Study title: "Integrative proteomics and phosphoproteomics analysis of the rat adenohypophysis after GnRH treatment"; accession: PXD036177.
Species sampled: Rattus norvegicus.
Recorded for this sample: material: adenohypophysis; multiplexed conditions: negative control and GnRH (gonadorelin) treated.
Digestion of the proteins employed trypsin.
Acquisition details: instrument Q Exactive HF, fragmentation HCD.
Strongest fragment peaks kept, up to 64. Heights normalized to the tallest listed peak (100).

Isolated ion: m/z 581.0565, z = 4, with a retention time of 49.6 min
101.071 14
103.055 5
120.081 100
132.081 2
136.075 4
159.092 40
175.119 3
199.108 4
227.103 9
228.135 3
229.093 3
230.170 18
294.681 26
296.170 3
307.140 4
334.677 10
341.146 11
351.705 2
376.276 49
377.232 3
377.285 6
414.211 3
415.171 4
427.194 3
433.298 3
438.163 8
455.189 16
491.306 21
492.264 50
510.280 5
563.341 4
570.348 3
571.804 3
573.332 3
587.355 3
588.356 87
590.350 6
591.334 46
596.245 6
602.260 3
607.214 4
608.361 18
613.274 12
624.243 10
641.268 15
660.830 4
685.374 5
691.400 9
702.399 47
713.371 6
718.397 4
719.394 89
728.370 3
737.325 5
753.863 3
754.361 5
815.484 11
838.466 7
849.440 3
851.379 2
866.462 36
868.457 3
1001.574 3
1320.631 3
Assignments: 101.071 imm(Q), 120.081 imm(F), 159.092 imm(W), 199.108 internal-PE-CO, 227.103 internal-PE, 228.135 internal-VQ, 229.093 internal-NN, 230.170 whole tag, 294.681 y3(2+), 341.146 internal-PEN, 351.705 y4(2+), 376.276 y1, 414.211 internal-NWI, 415.171 internal-NNW, 455.189 internal-PENN, 491.306 y2, 492.264 b2, 563.341 a3, 570.348 y3-H2O, 588.356 y3, 591.334 b3, 641.268 internal-PENNW, 685.374 y4-NH3, 691.400 a4, 702.399 y4, 719.394 b4, 728.370 y10(2+), 815.484 y5, 838.466 a5, 849.440 b5-NH3, 866.462 b5
Rank 1: (+229.16)-FDVQFPENNWINPDK(+229.16)
Conf.: 99%
Mods: a TMT 6/10/11-plex tag on the N-terminus and a TMT 6/10/11-plex tag on K15
Mass error: +3.2 ppm
Intensity explained: 82%
Bonds covered: 9 of 14
Protein match: DnaJ homolog subfamily A member 2 (Dnaja2, O35824)
Residues: 333-347
Precursor neutral mass: 2320.197 Da
Residues the ladder does not order: F1-D2, P6-W10